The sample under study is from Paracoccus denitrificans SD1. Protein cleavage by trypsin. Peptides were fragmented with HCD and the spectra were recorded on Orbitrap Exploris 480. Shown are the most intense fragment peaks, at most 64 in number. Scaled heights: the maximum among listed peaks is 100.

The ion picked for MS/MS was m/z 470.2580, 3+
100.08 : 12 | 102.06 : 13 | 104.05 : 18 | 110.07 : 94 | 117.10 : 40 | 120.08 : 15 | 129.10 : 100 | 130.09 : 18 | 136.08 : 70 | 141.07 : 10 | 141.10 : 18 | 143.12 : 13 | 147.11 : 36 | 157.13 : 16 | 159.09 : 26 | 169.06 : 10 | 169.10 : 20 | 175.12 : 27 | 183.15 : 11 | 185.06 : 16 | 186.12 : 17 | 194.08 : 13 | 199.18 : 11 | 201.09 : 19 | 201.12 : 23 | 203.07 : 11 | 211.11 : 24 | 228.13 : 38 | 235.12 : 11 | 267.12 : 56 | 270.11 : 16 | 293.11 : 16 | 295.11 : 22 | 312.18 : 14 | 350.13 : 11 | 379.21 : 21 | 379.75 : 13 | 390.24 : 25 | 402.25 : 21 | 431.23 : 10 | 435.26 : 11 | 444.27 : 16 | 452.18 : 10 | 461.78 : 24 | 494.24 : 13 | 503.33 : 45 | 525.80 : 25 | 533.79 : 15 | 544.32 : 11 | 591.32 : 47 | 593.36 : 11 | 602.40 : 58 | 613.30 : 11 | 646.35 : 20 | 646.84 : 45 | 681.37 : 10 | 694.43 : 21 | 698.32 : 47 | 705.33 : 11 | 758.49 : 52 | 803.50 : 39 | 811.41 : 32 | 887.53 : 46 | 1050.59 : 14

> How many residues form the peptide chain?
Length: 12 residues.

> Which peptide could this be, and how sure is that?
VQMYEGVVISRK
Conf.: 99%

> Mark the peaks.
y1: 147.11
y3: 390.24
y4: 503.33
y5: 602.40
y7: 758.49
y7²⁺: 379.75
y8: 887.53
y8²⁺: 444.27
y9: 1050.59
y9²⁺: 525.80
y10²⁺: 591.32
b2: 228.13
y1-H2O: 129.10
y1-NH3: 130.09
y8-H2O²⁺: 435.26
y11-H2O²⁺: 646.35
y11-NH3²⁺: 646.84
b2-NH3: 211.11
internal YEG: 350.13
Imm-E: 102.06
Imm-M: 104.05
Imm-Y: 136.08

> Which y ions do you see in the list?
y1, y3, y4, y5, y7, y8, y9 and y10.

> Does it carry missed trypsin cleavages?
1, after R11.

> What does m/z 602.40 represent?
That's y5 at m/z 602.40, in other words the last 5 residues (VISRK), charge 1+.